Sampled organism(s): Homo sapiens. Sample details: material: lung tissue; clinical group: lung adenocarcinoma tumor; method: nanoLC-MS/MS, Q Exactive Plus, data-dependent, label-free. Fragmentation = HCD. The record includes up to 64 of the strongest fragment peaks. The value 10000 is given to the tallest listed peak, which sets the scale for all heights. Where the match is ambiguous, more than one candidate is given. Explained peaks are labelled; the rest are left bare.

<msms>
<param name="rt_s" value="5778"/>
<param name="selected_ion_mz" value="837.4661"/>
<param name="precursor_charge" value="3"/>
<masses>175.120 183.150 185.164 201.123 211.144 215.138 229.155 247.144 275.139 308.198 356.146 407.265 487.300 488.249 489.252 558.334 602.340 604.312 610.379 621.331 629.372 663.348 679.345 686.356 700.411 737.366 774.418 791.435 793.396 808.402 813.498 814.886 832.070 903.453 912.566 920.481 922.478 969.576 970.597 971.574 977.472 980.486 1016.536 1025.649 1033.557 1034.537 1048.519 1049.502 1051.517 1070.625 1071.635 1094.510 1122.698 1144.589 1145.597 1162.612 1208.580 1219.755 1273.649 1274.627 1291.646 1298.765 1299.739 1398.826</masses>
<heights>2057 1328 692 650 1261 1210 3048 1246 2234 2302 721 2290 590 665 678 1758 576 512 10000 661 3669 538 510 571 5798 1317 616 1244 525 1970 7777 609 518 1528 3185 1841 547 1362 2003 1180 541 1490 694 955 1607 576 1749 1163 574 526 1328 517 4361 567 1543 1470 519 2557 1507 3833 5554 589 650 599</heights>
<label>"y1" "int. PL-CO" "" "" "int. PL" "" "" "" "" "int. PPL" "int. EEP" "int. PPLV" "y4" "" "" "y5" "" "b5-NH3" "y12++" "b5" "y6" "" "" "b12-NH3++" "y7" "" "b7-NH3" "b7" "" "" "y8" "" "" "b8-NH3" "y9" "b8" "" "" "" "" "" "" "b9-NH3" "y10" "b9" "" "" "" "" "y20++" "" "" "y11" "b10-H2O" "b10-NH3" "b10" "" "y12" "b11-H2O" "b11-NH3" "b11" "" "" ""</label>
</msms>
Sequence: QLELHGIELEEPPLVLAAANVVR - 0.99
Mods: none
Calculated mass: 2509.3904 Da
Precursor error: -5.6 ppm
Share of listed intensity explained: 70%
Bonds covered: 16 of 22
Protein's organism: Homo sapiens
Precursor neutral mass: 2509.376 Da